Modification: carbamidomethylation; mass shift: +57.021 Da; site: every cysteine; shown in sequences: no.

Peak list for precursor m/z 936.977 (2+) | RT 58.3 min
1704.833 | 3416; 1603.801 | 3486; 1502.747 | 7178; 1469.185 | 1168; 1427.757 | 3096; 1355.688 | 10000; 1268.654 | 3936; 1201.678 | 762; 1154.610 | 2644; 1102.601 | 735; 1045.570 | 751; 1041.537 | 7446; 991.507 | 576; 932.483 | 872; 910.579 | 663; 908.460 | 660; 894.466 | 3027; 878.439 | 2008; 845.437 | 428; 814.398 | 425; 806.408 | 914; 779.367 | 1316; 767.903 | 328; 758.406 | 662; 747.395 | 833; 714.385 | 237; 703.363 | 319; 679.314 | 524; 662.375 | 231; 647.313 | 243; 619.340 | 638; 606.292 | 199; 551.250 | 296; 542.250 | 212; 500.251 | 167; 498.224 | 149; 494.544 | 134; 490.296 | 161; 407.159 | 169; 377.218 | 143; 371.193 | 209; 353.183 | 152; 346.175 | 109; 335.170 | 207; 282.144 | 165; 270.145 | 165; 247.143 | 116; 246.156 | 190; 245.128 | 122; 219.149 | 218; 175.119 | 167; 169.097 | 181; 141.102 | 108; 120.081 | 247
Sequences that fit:
1. APTTFSNLFFQELTTR | near certain
Formula: C86H129N21O26; Theoretical neutral mass: 1871.9418 Da; Bond coverage: 13 of 15; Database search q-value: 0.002; Observed mass: 1871.939 Da; Peptide ends: one end was not made by the enzyme; Stretches of unproven order: A1-P2
Ion assignments:
mz,ion
175.119,y(1)+
377.218,y(3)+
490.296,y(4)+
619.340,y(5)+
747.395,y(6)+
894.466,y(7)+
1041.537,y(8)+
1154.610,y(9)+
1268.654,y(10)+
1355.688,y(11)+
1502.747,y(12)+
1603.801,y(13)+
1704.833,y(14)+
169.097,b(2)+
270.145,b(3)+
371.193,b(4)+
353.183,b(4)-H2O+
500.251,b(5)-H2O+
814.398,b(8)-H2O+
141.102,a(2)+
120.081,imm(F)

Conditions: In terms of species, the sample is from Polytomella sp. SAG 198.80. Experimental condition: strain: SAG 198.80; material: cells; medium: HBP medium with butyrate (1 gC/L); time: exponential growth phase. The digesting enzyme was trypsin. Instrument of acquisition: Q Exactive HF.